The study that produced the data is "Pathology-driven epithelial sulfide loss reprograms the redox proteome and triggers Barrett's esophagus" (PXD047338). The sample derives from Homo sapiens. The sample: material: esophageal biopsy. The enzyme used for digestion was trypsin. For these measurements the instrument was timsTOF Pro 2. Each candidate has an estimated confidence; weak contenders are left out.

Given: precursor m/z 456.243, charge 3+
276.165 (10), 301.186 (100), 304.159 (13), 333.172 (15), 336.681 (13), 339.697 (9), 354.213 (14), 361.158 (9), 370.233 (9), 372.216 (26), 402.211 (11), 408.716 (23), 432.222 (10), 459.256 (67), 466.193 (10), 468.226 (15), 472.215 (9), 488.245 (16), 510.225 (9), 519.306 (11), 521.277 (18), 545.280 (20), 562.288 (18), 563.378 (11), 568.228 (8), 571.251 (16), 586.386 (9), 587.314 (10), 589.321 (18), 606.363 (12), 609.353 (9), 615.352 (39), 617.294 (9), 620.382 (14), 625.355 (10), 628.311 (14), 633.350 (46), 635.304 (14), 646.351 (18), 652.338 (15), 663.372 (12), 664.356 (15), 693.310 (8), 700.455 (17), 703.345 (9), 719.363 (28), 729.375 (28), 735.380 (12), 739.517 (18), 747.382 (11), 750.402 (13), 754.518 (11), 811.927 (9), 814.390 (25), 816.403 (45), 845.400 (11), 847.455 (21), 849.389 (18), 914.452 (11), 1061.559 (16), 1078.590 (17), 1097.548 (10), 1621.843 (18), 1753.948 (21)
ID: FKM[+15.9949]PLFGASAPGK
Chance of being right: 0.90
Competing matches: none
Mods: oxidation on M3 | Explained intensity: 23% | Protein's organism: Homo sapiens | Residues whose order the peaks leave open: F1-P4, G7-A8, S9-A10, P11-K13
Peak identities: 301.19 (y3) | 459.26 (y5) | 587.31 (y7) | 847.46 (y9) | 633.35 (b5) | 354.21 (y4-18)